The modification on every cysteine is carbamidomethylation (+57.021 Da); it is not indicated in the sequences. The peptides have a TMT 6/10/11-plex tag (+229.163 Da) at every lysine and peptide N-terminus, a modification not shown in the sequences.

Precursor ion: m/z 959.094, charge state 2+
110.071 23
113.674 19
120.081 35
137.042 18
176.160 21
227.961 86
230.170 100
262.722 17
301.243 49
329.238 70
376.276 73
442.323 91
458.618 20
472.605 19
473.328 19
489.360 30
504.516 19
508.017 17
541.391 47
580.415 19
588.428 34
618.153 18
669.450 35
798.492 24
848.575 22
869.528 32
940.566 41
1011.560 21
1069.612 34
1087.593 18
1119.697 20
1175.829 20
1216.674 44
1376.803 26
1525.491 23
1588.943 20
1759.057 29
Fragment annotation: 120.081 [imm F], 230.170 [cleaved tag], 301.243 [a(1)+], 329.238 [b(1)+], 376.276 [y(1)+], 442.323 [b(2)+], 489.360 [y(2)+], 541.391 [b(3)+], 588.428 [y(3)+], 669.450 [b(4)+], 798.492 [b(5)+], 848.575 [y(5)+], 869.528 [b(6)+], 940.566 [b(7)+], 1069.612 [b(8)+], 1119.697 [y(8)+], 1216.674 [b(9)+], 1376.803 [y(10)+], 1588.943 [y(12)+]
Potential peptides: {"VLVQEAAEFLVLK": "firm, 99%"}
Molecular formula: C85[13C]8H155N17[15N]2O23
Cleavages seen: 12 of 12
Source protein: Protein clueless (clu, A1ZAB5)
Protein positions: 845-857
Taxon: Drosophila melanogaster
Observed mass: 1916.173 Da
Order not fixed by the main ion series: none

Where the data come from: The sample was prepared from Drosophila melanogaster. Experimental condition: material: embryos; time: 18-24 h after egg laying; extract: anti-HA immunoprecipitation; mixed conditions: BRWD3-HA IP and Oregon-R control IP, 3 replicates each. enzyme=trypsin. Note that the data were acquired on Orbitrap Fusion with HCD fragmentation.